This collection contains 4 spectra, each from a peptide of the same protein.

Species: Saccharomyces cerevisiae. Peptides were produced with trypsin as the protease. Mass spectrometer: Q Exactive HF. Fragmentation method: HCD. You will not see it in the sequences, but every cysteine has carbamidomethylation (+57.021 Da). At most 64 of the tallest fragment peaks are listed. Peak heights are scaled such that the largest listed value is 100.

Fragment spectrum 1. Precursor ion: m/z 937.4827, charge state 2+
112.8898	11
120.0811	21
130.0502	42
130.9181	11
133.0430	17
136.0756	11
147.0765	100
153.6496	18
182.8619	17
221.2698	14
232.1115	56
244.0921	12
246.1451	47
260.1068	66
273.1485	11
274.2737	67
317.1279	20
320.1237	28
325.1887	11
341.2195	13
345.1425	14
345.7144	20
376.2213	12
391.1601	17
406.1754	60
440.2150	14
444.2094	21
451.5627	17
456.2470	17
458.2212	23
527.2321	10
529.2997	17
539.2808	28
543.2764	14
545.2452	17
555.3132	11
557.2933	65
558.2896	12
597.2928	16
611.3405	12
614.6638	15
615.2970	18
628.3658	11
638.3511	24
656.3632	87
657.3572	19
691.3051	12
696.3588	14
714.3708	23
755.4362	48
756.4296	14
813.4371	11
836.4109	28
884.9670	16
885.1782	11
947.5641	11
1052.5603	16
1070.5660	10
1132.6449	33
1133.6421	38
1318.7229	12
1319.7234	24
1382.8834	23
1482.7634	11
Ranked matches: {"VTDGALVVVDTIEGVCVQ": "99%"}
Annotated peaks: y1-NH3+ (130.05); imm C(cam) (133.04); y1+ (147.08); DGA internal (244.09); y2+ (246.15); GVC internal (317.13); GALV internal (341.22); TDGA internal (345.14); y3+ (406.18); b5+ (444.21); a6+ (529.30); b6-H2O+ (539.28); b6+ (557.29); a7+ (628.37); b7-H2O+ (638.35); b7+ (656.36); y6+ (691.31); b8+ (755.44); b11-H2O+ (1052.56); b11+ (1070.57)

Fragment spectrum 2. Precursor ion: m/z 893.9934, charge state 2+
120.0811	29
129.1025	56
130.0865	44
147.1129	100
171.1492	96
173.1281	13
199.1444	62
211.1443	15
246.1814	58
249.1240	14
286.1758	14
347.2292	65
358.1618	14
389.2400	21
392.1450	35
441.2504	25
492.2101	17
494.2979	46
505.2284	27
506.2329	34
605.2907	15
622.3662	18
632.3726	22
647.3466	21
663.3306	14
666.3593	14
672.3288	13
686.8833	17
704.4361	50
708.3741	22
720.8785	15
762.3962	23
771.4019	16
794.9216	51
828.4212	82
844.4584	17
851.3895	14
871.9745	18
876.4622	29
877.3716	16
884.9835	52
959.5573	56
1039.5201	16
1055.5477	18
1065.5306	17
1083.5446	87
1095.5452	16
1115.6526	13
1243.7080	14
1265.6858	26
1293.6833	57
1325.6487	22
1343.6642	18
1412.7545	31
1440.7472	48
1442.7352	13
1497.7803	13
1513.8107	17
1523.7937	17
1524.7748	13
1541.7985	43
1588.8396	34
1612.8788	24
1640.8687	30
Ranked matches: {"VVSEEQRPGTPLFTVK": "90%"}
Annotated peaks: imm F (120.08); y1-H2O+ (129.10); y1-NH3+ (130.09); y1+ (147.11); a2+ (171.15); b2+ (199.14); PL internal (211.14); y2+ (246.18); FT internal (249.12); b3+ (286.18); y3+ (347.23); y4+ (494.30); y11++ (622.37); b12++ (647.35); y12++ (686.88); y6+ (704.44); b13++ (720.88); b14-H2O++ (762.40); b14++ (771.40); y14++ (794.92); b7+ (828.42); y15++ (844.46); precursor-H2O++ (884.98); y9+ (959.56); a10+ (1055.55); b10-H2O+ (1065.53); b10+ (1083.54); y10+ (1115.65); y11+ (1243.71); a12+ (1265.69); b12+ (1293.68); a13+ (1412.75); b13+ (1440.75); a14+ (1513.81); b14-H2O+ (1523.79); b14-NH3+ (1524.77); b14+ (1541.80); y14+ (1588.84); a15+ (1612.88); b15+ (1640.87)

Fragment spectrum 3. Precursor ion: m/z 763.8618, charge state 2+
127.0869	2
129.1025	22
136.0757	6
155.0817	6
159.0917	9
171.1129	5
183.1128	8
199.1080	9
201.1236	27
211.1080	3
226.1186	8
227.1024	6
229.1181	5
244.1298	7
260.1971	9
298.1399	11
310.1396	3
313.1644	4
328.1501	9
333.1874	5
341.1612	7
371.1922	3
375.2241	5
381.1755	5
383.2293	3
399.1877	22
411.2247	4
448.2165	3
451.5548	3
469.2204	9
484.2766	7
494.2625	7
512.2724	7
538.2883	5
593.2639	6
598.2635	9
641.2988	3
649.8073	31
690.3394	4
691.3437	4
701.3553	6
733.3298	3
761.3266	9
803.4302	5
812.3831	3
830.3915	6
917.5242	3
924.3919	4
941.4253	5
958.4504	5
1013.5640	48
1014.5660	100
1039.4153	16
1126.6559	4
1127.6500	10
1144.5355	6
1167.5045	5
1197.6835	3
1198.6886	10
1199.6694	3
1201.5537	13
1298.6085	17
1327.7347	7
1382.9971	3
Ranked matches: {"EVPGWQEYYDKL": "99%"}
Annotated peaks: imm Y (136.08); imm W (159.09); a2+ (201.12); b2-H2O+ (211.11); b2+ (229.12); y2+ (260.20); PGW internal (341.16); y3+ (375.22); PGWQ internal (469.22); y4+ (538.29); PGWQE internal (598.26); y10-NH3++ (641.30); y10++ (649.81); y11-H2O++ (690.34); y5+ (701.36); PGWQEY internal (761.33); y6-H2O+ (812.38); y6+ (830.39); y7-NH3+ (941.43); y7+ (958.45); y8+ (1144.54); y9+ (1201.55); y10+ (1298.61)

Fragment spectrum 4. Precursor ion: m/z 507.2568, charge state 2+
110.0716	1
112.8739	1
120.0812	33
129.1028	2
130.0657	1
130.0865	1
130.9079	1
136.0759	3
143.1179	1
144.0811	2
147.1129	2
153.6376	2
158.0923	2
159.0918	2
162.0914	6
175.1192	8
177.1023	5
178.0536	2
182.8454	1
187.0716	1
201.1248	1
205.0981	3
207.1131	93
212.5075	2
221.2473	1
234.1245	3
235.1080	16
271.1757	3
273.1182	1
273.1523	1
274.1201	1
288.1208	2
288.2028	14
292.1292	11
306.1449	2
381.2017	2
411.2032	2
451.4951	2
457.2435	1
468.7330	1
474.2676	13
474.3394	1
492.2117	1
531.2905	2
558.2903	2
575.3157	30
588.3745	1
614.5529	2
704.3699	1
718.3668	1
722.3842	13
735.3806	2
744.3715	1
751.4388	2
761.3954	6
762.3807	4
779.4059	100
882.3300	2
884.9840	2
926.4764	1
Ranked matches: {"SFGFTGELR": "99%"}
Annotated peaks: imm F (120.08); y1-NH3+ (158.09); y1+ (175.12); FG-CO internal (177.10); GE internal (187.07); FG internal (205.10); a2+ (207.11); b2+ (235.11); y2-NH3+ (271.18); b3-H2O+ (274.12); TGE internal (288.12); y2+ (288.20); b3+ (292.13); GFT internal (306.14); y7-H2O++ (381.20); y4-NH3+ (457.24); y4+ (474.27); y5-NH3+ (558.29); y5+ (575.32); y6-H2O+ (704.37); y6+ (722.38); y7-H2O+ (761.40); y7-NH3+ (762.38); y7+ (779.41); y8+ (926.48)

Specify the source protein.
Elongation factor 2 (EFT1, P32324).

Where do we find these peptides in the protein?
VTDGALVVVDTIEGVCVQ (121-138), VVSEEQRPGTPLFTVK (754-769), SFGFTGELR (777-785), EVPGWQEYYDKL (831-842).

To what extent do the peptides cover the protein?
That is 55 of 842 residues, so 7%.